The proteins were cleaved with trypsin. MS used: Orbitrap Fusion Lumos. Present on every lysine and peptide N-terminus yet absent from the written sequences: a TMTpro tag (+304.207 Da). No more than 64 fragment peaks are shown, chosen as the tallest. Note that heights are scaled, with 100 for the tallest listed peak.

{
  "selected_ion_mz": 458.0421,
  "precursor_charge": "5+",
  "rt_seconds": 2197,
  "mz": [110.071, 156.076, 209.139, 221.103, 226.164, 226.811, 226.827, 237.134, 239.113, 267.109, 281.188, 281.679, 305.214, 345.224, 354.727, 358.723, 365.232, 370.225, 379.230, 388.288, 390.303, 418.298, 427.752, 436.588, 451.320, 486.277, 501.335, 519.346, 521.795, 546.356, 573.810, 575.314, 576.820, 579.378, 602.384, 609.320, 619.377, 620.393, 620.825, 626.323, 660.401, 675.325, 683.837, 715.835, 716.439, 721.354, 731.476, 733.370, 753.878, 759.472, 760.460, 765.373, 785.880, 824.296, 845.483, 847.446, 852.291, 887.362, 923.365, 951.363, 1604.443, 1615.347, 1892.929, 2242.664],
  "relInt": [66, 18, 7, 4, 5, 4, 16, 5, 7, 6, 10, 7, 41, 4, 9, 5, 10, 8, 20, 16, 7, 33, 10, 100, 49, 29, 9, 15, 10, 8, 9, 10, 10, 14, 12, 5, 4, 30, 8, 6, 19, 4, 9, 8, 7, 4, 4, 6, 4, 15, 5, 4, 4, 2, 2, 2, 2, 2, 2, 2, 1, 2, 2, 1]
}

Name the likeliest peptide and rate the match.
{"LTTHVDAM(+15.99)DHEHQK": "secure"}

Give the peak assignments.
451.320 y1 +K; 226.164 y1(2+); 579.378 y2 +Q; 716.439 y3 +H; 358.723 y3(2+); 845.483 y4 +E; 715.835 y9(2+); 765.373 y10(2+) +V; 418.298 b1 +L; 519.346 b2 +T; 620.393 b3 +T; 379.230 b4(2+) +H; 486.277 b6(2+) +VD; 521.795 b7(2+) +A; 721.354 b10(2+) +M(+15.99)DH; 785.880 b11(2+) +E; 281.679 y2-NH3(2+); 683.837 y9-CH4SO(2+); 733.370 y10-CH4SO(2+); 501.335 b2-H2O; 602.384 b3-H2O; 370.225 b4-H2O(2+); 390.303 a1; 209.139 internal HV-CO; 221.103 internal TH-H2O; 237.134 internal HV; 239.113 internal TH; 267.109 internal HE; 110.071 immonium H; 305.214 cleaved tag